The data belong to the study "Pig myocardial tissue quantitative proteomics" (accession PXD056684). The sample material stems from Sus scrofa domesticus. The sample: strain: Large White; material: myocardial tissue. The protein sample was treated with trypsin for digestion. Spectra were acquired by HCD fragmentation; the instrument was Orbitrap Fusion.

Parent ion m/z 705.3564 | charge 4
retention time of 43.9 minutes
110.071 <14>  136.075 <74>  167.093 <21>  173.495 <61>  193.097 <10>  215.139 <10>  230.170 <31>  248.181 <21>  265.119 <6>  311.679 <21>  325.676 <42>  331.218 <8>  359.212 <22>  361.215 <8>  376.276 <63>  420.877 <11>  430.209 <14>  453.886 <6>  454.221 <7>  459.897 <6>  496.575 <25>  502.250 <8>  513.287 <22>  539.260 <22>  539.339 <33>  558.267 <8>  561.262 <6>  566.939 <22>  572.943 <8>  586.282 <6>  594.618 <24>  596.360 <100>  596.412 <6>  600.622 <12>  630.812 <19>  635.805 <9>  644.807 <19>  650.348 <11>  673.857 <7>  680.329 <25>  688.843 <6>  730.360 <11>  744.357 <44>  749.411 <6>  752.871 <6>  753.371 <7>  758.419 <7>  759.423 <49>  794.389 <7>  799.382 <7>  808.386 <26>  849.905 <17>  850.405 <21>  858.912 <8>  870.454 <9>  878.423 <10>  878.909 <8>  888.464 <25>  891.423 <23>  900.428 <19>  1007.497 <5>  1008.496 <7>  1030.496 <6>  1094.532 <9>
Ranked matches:
1) [TMT6plex]-EPGHVEESH[Carbamidomethyl]AQQTTLEYGYK[TMT6plex] [90%]
Modified residues: a TMT 6/10/11-plex tag on the N-terminus, carbamidomethylation on H9 and a TMT 6/10/11-plex tag on K20
Calculated mass: 2817.3975 Da
Error: -0.4 ppm
Share of listed intensity explained: 68%
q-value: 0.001
Precursor neutral mass: 2817.396 Da
Order not fixed by the main ion series: P2-G3, T14-L15
Peak identities:
  376.276 y1
  539.339 y2
  596.360 y3
  759.423 y4
  888.464 y5
  359.212 b1
  513.287 b3
  650.348 b4
  325.676 b4++
  749.411 b5
  1007.497 b7
  1094.532 b8
  644.807 b9++
  430.209 b9+++
  680.329 b10++
  453.886 b10+++
  744.357 b11++
  496.575 b11+++
  808.386 b12++
  539.260 b12+++
  858.912 b13++
  572.943 b13+++
  1030.496 b16++
  870.454 y5-H2O
  635.805 b9-H2O++
  799.382 b12-H2O++
  849.905 b13-H2O++
  850.405 b13-NH3++
  900.428 b14-H2O++
  331.218 a1
  215.139 internal TL
  110.071 imm H
  136.075 imm Y
  230.170 whole tag
  454.221 b10+++ isotope